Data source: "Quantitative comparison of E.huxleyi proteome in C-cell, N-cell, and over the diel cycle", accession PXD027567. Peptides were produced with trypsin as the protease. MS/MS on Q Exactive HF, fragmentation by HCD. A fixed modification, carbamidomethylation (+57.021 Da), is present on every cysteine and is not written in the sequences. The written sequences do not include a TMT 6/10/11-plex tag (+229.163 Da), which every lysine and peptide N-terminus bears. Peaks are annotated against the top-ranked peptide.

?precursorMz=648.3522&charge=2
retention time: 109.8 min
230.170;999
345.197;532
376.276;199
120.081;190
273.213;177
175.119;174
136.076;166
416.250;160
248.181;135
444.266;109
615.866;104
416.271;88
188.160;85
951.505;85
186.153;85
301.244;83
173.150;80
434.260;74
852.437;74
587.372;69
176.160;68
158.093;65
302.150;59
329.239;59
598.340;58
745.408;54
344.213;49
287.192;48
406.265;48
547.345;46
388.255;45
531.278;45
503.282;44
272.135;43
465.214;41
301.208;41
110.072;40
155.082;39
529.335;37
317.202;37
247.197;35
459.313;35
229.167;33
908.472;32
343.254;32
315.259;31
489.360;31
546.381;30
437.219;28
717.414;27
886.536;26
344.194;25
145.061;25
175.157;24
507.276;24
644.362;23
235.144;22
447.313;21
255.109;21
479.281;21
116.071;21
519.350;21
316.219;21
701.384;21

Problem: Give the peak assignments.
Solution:
y1 +R	175.119
y7	852.437
y8 +V	951.505
b1 +D	345.197
b2 +V	444.266
b4 +PG	598.340
b5 +F	745.408
b6 +Y	908.472
y1-NH3	158.093
y2-NH3	272.135
a1	317.202
a2	416.271
a5	717.414
internal PGF	302.150
internal PGFY	465.214
immonium F	120.081
immonium Y	136.076
cleaved tag	230.170

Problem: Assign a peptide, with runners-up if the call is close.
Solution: DVPGFYVNR
Assignment confidence: very strong, 99%